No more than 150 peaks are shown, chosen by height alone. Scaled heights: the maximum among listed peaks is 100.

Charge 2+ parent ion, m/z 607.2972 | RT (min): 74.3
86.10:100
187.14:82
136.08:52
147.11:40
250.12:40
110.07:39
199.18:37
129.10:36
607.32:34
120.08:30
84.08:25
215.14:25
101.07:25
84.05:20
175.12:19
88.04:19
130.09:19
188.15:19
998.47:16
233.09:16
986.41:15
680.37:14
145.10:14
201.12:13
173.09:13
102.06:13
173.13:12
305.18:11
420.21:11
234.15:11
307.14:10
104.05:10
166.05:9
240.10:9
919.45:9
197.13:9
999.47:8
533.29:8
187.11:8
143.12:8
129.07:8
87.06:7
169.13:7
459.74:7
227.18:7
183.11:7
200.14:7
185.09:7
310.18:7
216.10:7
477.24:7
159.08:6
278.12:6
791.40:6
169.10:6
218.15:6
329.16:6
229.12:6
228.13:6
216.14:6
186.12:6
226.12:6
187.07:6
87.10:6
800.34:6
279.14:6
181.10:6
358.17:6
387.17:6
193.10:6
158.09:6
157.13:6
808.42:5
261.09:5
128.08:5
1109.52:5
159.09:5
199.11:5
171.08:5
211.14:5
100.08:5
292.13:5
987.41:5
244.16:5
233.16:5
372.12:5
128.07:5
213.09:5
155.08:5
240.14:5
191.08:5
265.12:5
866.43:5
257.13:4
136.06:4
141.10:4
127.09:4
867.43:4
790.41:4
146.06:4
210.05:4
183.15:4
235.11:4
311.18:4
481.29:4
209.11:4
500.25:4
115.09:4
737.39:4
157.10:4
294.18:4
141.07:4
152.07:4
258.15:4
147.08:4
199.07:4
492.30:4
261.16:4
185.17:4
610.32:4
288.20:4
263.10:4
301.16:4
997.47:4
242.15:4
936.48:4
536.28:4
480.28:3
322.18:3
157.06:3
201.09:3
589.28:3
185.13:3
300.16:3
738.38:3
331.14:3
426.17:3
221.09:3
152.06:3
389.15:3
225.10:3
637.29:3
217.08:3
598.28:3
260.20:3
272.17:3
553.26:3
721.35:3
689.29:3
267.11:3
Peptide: NYQQFIDASK (0.99)
Modified residues: none; Molecular formula: C54H80N14O18; Theoretical neutral mass: 1212.5775 Da; Error: +1.9 ppm; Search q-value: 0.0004; Source protein: Exocyst component Exo84 C-terminal domain-containing protein (exoc-8, Q95Q35); Residues: 61-70; Species: Caenorhabditis elegans; Precursor neutral mass: 1212.580 Da; Residues the ladder does not order: N1-Y2
Peak assignments: 84.05 is imm. Q-NH3, 84.08 is imm. K-NH3, 86.10 is imm. L/I, 87.06 is a1, 87.10 is imm. L/I isotope, 88.04 is imm. D, 101.07 is imm. Q, 120.08 is imm. F, 129.10 is y1-H2O, 130.09 is y1-NH3, 136.08 is imm. Y, 147.11 is y1, 234.15 is y2, 250.12 is a2, 258.15 is y5-H2O 2+, 261.09 is b2-NH3, 278.12 is b2, 300.16 is int. IDA, 305.18 is y3, 389.15 is b3-NH3, 420.21 is y4, 459.74 is y8-H2O 2+, 533.29 is y5, 680.37 is y6, 790.41 is y7-H2O, 791.40 is y7-NH3, 808.42 is y7, 919.45 is y8-NH3, 936.48 is y8
Likely also present: TLMEQEGLYK (2+), giving 215.14 is b2, 310.18 is y2, 480.28 is y4, 737.39 is y6, 866.43 is y7, 997.47 is y8

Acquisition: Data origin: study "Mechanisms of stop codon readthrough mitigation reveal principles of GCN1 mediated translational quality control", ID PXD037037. Species listed for the study: Caenorhabditis elegans and Homo sapiens. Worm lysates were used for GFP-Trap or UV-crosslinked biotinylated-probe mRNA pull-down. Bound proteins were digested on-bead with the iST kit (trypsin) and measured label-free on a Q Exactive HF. Digested with trypsin. MS instrument: Q Exactive HF | fragmentation: HCD.